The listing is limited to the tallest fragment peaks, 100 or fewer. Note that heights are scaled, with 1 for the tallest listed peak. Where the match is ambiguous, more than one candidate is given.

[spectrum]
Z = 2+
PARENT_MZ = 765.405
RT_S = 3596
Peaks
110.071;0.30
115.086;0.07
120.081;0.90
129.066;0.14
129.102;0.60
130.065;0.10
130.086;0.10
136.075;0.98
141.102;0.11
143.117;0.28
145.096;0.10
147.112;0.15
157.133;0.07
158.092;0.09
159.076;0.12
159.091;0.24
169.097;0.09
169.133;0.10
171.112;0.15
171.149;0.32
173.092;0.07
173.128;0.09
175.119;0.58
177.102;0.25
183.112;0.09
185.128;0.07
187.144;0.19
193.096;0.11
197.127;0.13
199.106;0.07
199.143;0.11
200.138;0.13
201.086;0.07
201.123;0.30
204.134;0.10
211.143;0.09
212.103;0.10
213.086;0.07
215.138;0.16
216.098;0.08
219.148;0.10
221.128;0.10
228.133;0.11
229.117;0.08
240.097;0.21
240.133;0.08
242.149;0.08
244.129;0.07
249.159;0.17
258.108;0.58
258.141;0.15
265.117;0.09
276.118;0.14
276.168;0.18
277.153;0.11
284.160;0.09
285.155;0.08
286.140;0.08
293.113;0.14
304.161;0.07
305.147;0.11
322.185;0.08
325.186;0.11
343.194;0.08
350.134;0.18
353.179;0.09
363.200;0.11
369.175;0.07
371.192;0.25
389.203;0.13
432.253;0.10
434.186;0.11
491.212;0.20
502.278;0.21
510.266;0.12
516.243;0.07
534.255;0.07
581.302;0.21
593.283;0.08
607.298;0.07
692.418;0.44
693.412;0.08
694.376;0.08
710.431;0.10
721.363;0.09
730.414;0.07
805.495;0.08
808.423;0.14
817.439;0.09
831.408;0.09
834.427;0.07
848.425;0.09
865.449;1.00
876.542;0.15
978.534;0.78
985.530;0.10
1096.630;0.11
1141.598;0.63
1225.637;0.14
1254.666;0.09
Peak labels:
175.119,y(1) +R
276.168,y(2) +T
363.200,y(3) +S
510.266,y(4) +F
581.302,y(5) +A
808.423,y(7) +NL
865.449,y(8) +G
978.534,y(9) +I
1141.598,y(10) +Y
276.118,b(3) +SST
389.203,b(4) +L
158.092,y(1)-NH3
848.425,y(8)-NH3
258.108,b(3)-H2O
371.192,b(4)-H2O
534.255,b(5)-H2O
143.117,IG-CO internal
157.133,LA-CO internal
171.112,IG internal
185.128,LA internal
187.144,TL-CO internal
197.127,TL-H2O internal
200.138,NL-CO internal
215.138,TL internal
228.133,NL internal
249.159,LY-CO internal
277.153,LY internal
285.155,IGN internal
120.081,immonium F
136.075,immonium Y
Candidate: SSTLYIGNLAFSTR
Estimated confidence: 0.99
PTMs: none
Chemical formula: C68H108N18O22
Matched intensity: 49%
Cleavages seen: 10 of 13
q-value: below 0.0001
Protein match: Nuclear cap-binding protein subunit 2 (PTTT1_LOCUS7981, A0A8J9S148)
Residues: 20-33
Precursor neutral mass: 1528.795 Da

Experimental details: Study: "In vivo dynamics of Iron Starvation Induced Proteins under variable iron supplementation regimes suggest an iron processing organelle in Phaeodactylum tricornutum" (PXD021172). Origin (species): Phaeodactylum tricornutum. Sample conditions: material: cells. For digestion, trypsin was used. The measurements were made on Q Exactive Plus.